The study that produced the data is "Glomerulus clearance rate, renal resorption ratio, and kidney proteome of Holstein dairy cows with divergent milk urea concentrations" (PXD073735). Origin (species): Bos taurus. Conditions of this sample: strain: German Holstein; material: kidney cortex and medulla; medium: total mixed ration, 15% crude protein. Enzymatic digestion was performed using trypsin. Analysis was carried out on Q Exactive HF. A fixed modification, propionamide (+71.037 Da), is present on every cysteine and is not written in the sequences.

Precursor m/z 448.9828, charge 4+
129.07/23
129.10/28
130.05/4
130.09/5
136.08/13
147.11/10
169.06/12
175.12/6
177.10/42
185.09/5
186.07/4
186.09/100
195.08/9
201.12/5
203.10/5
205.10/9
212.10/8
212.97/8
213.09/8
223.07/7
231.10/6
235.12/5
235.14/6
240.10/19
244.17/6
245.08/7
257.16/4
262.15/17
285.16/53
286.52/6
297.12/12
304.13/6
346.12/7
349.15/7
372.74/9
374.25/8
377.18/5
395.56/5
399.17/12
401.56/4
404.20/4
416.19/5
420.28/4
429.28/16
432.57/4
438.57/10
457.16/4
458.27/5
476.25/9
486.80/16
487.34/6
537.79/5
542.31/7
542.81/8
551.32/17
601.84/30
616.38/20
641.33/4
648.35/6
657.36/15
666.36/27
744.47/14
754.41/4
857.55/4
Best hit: EQGFETEDIKEIARK
Conf.: near certain
Chemical formula: C77H125N21O28
Cleavages seen: 10 of 14
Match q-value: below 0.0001
Protein match: Adenosine kinase (ADK, A0AAA9TAD8)
Observed mass: 1791.902 Da
Stretches of unproven order: E1-F4, A13-R14
Ion assignments:
* 147.11 = y1
* 374.25 = y3
* 487.34 = y4
* 244.17 = y4++
* 616.38 = y5
* 744.47 = y6
* 372.74 = y6++
* 857.55 = y7
* 429.28 = y7++
* 286.52 = y7+++
* 486.80 = y8++
* 551.32 = y9++
* 601.84 = y10++
* 401.56 = y10+++
* 666.36 = y11++
* 129.10 = y1-H2O
* 130.09 = y1-NH3
* 420.28 = y7-H2O++
* 542.31 = y9-H2O++
* 657.36 = y11-H2O++
* 240.10 = b2-H2O
* 297.12 = b3-H2O
* 346.12 = int TED
* 542.81 = y9-H2O++ 13C